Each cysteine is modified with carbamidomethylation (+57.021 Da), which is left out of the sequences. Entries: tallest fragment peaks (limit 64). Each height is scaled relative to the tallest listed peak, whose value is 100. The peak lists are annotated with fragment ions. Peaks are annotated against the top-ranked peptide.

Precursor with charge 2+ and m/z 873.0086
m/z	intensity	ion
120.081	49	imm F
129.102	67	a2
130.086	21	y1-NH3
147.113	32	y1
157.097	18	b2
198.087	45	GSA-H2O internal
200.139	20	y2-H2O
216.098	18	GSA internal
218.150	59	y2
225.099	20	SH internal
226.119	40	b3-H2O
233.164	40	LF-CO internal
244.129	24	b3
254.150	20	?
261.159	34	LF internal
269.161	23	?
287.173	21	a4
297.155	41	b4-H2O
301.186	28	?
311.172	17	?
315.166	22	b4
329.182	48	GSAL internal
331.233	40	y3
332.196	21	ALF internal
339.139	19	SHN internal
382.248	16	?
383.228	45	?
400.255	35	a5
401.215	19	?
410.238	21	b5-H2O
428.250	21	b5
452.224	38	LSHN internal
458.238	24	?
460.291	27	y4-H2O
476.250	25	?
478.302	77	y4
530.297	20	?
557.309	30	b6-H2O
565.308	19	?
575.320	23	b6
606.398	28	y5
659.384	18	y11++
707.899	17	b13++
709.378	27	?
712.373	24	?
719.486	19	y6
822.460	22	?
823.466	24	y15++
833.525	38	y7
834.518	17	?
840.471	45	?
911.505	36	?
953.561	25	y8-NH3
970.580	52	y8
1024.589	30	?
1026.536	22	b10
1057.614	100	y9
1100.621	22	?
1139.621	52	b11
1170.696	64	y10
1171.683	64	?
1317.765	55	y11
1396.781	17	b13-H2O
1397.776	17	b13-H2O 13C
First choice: VGSALFLSHNLKFLAK - confident
Cleavages seen: 15 of 15
Measured neutral mass: 1744.003 Da
Order not fixed by the main ion series: none

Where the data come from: The sample material stems from Homo sapiens. The peptides result from digestion with trypsin. Fragmentation by HCD.